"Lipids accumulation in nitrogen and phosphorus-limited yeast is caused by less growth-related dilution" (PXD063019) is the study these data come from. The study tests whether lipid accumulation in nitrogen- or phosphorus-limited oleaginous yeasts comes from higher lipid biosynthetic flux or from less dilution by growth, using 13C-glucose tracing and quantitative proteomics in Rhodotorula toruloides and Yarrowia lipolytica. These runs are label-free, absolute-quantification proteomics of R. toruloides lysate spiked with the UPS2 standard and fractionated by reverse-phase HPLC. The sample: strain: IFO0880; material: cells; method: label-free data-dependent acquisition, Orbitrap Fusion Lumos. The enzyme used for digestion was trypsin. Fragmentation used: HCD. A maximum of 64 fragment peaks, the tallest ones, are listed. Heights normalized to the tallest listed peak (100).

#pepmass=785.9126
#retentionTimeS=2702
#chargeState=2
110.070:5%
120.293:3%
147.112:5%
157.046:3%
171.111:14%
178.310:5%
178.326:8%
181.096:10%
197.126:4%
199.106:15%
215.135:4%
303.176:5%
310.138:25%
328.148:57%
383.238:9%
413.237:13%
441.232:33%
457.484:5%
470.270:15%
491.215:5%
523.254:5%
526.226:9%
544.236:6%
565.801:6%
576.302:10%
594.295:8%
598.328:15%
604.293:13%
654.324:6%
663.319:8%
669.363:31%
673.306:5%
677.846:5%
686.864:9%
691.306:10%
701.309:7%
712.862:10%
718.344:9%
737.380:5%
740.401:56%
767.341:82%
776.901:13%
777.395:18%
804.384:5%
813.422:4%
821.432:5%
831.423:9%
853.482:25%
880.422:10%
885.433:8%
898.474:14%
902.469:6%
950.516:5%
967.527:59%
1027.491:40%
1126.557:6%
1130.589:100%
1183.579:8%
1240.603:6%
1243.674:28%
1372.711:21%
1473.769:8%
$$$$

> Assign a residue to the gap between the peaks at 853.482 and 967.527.
Subtraction gives 114.045, which matches the residue mass of asparagine (N) (114.043).

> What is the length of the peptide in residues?
It has 14 residues.

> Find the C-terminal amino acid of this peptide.
Lysine [K].

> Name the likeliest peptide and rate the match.
PTEIYNLAAQSHVK [very strong]

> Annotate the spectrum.
H immonium (110.070); y1 (147.112); a2 (171.111); b2-H2O (181.096); b2 (199.106); b3-H2O (310.138); b3 (328.148); y3 (383.238); a4 (413.237); b4 (441.232); y4 (470.270); y10++ (565.801); a5 (576.302); y5 (598.328); b5 (604.293); b12-H2O++ (654.324); b12++ (663.319); y6 (669.363); y12-H2O++ (677.846); y12++ (686.864); b6-NH3 (701.309); b13++ (712.862); b6 (718.344); y13++ (737.380); y7 (740.401); prec-H2O++ (776.901); prec-NH3++ (777.395); b7-H2O (813.422); b7 (831.423); y8 (853.482); b8-NH3 (885.433); b8 (902.469); y9-NH3 (950.516); y9 (967.527); y10 (1130.589); y11 (1243.674); y12 (1372.711); y13 (1473.769)